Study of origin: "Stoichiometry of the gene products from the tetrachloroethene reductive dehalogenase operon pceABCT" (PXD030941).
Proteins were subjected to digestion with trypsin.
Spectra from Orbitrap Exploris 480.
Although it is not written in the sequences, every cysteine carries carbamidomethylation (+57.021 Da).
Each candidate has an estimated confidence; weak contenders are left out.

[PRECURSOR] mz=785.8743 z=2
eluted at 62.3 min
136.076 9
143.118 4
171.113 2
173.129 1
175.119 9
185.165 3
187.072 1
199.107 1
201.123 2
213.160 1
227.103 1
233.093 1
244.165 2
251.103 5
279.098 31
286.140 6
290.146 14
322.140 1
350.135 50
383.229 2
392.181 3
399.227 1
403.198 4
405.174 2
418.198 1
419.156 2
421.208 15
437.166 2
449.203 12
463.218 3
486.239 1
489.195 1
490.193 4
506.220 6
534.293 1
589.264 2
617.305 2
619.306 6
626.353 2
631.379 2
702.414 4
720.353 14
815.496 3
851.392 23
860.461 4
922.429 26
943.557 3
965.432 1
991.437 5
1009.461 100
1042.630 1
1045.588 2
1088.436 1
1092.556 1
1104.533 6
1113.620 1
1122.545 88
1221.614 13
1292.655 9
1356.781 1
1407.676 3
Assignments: 175.119 [y1] | 290.146 [y2] | 405.174 [y3] | 506.220 [y4] | 619.306 [y5] | 922.429 [y8] | 1009.461 [y9] | 1122.545 [y10] | 1221.614 [y11] | 1292.655 [y12] | 1407.676 [y13] | 279.098 [b2] | 350.135 [b3] | 449.203 [b4] | 720.353 [b7] | 851.392 [b8] | 489.195 [y4-NH3] | 1104.533 [y10-H2O] | 251.103 [a2] | 322.140 [a3] | 421.208 [a4] | 143.118 [int. AV-CO] | 171.113 [int. AV] | 173.129 [int. IS-CO] | 185.165 [int. VI-CO] | 187.072 [int. DA] | 201.123 [int. IS] | 213.160 [int. VI] | 286.140 [int. DAV] | 399.227 [int. DAVI] | 403.198 [int. ISAM] | 136.076 [immonium Y]
Candidates:
1. YDAVISAMTITDDR	99%
Backbone bonds with an ion: 13 of 13
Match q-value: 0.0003
Measured neutral mass: 1569.734 Da
Looks chimeric with: FQQHEGDTGSPEVQIALLTER (3+), giving 631.379 [y5] | 702.414 [y6] | 815.496 [y7] | 943.557 [y8] | 1042.630 [y9]